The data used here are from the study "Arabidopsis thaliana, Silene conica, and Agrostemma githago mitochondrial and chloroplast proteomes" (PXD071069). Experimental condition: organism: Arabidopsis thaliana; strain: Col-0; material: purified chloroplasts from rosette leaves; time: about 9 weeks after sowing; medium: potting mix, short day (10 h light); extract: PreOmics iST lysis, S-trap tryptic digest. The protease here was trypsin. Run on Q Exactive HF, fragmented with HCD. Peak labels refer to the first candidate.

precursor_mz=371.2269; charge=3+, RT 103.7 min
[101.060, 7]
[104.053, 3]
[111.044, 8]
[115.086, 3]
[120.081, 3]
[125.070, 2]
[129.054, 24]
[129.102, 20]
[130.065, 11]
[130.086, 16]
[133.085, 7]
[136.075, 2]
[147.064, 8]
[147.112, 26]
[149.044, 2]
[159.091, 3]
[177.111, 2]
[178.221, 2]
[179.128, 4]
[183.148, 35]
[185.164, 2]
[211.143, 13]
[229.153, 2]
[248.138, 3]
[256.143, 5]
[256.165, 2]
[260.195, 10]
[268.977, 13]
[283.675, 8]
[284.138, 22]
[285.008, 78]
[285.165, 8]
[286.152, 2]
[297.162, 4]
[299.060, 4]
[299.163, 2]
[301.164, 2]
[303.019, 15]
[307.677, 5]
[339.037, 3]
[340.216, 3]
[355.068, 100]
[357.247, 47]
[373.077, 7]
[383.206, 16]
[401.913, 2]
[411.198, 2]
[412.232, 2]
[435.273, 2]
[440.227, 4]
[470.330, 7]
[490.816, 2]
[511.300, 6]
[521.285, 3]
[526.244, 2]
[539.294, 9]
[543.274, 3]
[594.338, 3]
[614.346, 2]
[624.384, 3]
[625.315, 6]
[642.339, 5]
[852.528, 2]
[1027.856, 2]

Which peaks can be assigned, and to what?
147.112 y1 | 260.195 y2 | 357.247 y3 | 179.128 y3++ | 470.330 y4 | 852.528 y7 | 490.816 y8++ | 543.274 b4 | 642.339 b5 | 129.102 y1-H2O | 130.086 y1-NH3 | 526.244 b4-NH3 | 625.315 b5-NH3 | 614.346 a5 | 383.206 int. PWV | 412.232 int. KPW | 511.300 int. KPWV | 104.053 immonium M | 159.091 immonium W

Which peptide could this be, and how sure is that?
MKPWVIPIK
Certainty: high

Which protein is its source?
Protein TIC 214 (TIC214, P56785, Arabidopsis thaliana), residues 1432 to 1440; the same sequence is also encoded elsewhere (other genes: 1).

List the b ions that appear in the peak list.
b4 and b5.